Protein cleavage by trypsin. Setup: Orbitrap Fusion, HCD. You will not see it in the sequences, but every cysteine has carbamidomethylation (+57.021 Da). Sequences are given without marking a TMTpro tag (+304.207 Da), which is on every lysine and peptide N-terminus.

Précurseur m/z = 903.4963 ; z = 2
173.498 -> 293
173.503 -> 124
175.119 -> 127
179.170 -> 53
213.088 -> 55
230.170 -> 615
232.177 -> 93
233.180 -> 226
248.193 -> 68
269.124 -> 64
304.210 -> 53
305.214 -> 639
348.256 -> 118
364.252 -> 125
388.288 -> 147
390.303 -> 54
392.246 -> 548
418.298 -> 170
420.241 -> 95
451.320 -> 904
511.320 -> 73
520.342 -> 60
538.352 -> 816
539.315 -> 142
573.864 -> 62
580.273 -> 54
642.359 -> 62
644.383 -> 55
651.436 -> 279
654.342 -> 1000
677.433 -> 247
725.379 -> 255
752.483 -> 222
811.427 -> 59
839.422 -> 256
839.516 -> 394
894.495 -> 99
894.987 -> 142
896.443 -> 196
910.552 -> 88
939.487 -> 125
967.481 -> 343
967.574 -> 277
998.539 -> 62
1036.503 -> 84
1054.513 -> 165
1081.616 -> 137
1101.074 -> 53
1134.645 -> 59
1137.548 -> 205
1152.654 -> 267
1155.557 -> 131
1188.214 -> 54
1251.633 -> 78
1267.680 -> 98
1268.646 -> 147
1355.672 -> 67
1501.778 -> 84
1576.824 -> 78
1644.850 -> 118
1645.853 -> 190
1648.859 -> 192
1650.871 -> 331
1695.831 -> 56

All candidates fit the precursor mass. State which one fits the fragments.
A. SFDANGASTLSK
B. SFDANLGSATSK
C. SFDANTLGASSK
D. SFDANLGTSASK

SFDANGASTLSK, choice A. Ion matches (b and y): 21 for A, 13 for B, 13 for C and 13 for D.

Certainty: 99%
Peak assignments: cleaved tag 305.214, a1 364.252, b1 392.246, y1 451.320, a2 511.320, y2-H2O 520.342, y2 538.352, b2 539.315, y3 651.436, b3 654.342, b4 725.379, y4 752.483, a5 811.427, b5 839.422, y5 839.516, parent-H2O^2+ 894.495, parent-NH3^2+ 894.987, b6 896.443, y6 910.552, a7 939.487, b7 967.481, y7 967.574, b8-H2O 1036.503, b8 1054.513, y8 1081.616, y9-H2O 1134.645, b9-H2O 1137.548, y9 1152.654, b9 1155.557, y10 1267.680, b10 1268.646, b11 1355.672